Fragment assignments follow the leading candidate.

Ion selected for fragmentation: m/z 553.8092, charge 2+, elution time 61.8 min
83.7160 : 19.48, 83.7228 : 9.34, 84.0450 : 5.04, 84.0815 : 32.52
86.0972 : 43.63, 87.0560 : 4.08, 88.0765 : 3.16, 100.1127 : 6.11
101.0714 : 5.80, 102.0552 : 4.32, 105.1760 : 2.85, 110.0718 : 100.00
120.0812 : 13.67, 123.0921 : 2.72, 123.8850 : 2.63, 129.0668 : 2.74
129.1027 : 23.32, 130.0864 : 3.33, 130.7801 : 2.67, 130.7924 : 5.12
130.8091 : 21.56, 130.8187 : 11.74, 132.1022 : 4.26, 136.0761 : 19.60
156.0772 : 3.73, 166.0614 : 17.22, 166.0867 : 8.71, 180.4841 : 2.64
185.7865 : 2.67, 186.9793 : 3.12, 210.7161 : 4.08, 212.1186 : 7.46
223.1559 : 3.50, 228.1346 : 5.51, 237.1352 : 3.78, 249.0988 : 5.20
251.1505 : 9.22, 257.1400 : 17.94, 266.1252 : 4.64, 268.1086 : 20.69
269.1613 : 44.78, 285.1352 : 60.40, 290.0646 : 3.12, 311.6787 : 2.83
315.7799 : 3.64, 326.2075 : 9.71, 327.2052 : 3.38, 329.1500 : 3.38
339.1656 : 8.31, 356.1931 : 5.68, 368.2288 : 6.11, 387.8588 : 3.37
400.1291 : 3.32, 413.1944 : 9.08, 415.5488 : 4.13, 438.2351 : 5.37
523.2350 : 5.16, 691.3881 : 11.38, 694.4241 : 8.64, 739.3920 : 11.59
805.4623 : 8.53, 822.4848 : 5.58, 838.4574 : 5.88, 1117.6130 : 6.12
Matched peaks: y1+ +L = 132.1022 | y2+ +H = 269.1613 | y3+ +V = 368.2288 | y6+ +VQV = 694.4241 | y7+ +Q = 822.4848 | b2+ +FH = 285.1352 | b3+ +Q = 413.1944 | b6+ +VQV = 739.3920 | b7+ +V = 838.4574 | y2-H2O+ = 251.1505 | y7-NH3+ = 805.4623 | a2+ = 257.1400 | int(QV) = 228.1346 | int(VH) = 237.1352 | int(HQ) = 266.1252 | int(VQV) = 327.2052 | int(QVQ) = 356.1931 | Q-NH3 immonium = 84.0450 | L/I immonium = 86.0972 | Q immonium = 101.0714 | H immonium = 110.0718 | F immonium = 120.0812
Sequence: FHQVQVVHL 0.99
Modifications: none
Elemental formula: C52H79N15O12
Mass error: +0.5 ppm
Share of listed intensity explained: 54%
Bonds covered: 5 of 8
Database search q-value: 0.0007
Protein: Probable bifunctional dTTP/UTP pyrophosphatase/methyltransferase protein (ASMTL, O95671)
Protein positions: 599-607
Taxon: Homo sapiens
Measured neutral mass: 1105.604 Da

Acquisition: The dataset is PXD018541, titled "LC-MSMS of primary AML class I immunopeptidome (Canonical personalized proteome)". Sample source (organism): Homo sapiens. The sample: material: leukemic blasts; clinical group: acute myeloid leukemia; extract: MHC class I peptides. Measurement was carried out with no protease digestion. Mass spectrometer: Q Exactive HF.